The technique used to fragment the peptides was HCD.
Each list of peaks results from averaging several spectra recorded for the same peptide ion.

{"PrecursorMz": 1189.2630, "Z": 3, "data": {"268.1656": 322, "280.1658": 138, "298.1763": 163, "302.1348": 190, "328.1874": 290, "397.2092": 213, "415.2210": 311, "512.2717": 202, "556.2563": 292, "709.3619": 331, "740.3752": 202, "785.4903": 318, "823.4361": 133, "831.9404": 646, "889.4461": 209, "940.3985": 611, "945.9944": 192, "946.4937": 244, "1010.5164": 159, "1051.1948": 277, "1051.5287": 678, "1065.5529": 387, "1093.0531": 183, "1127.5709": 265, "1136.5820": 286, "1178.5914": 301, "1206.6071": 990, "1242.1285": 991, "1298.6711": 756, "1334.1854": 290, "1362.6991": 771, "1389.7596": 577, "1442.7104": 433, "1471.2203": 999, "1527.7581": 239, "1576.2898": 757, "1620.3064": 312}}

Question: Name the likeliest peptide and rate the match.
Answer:
- LDVSPLGC[Carbamidomethyl]GALAGTAYEIDREQLAGWLGFASATR | almost certain

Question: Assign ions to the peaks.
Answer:
int PLG: 268.17
int SPL-H2O: 280.17
int SPL: 298.18
int DVS: 302.13
b(3): 328.19
b(4)-H2O: 397.21
b(4): 415.22
b(5): 512.27
int PLGC[Carbamidomethyl]GA: 556.26
y(7): 709.36
y(15)-NH3++: 823.44
y(15)++: 831.94
y(16)++: 889.45
y(17)++: 945.99
y(17)++ M+1: 946.49
y(18)++: 1010.52
y(10): 1065.55
y(20)++: 1127.57
y(11): 1136.58
y(22)++: 1206.61
y(23)++: 1242.13
y(24)++: 1298.67
y(25)++: 1334.19
y(26)++: 1362.70
y(27)++: 1442.71
y(28)++: 1471.22
y(29)++: 1527.76
y(30)++: 1576.29

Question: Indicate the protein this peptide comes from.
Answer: Argininosuccinate lyase (argH, P11447), residues 190 to 223.